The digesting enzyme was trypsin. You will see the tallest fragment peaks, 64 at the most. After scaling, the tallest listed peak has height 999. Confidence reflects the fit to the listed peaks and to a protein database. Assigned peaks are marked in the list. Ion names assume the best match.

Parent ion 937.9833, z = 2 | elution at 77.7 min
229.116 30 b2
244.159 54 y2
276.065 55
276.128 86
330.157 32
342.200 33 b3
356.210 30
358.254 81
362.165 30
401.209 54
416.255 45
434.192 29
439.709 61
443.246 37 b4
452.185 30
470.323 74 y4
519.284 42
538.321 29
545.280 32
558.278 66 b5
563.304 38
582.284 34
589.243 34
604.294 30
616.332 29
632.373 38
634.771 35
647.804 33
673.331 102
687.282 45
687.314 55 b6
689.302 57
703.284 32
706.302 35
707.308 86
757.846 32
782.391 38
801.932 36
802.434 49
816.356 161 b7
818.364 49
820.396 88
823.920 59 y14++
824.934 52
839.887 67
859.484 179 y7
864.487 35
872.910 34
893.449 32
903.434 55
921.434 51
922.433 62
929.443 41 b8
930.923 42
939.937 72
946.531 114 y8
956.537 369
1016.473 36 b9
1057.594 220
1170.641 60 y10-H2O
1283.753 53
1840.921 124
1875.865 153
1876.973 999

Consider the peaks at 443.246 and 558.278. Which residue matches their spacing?
The spacing comes out at 115.032. That corresponds to aspartate (D), residue mass 115.027.

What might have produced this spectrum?
DLITDEELSPEYIIPK - 0.99

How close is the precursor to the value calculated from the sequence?
The m/z calculates to 937.9853, so the error is -2.1 ppm.

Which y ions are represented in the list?
y2, y4, y7, y8 and y14.

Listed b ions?
b2, b3, b4, b5, b6, b7, b8 and b9.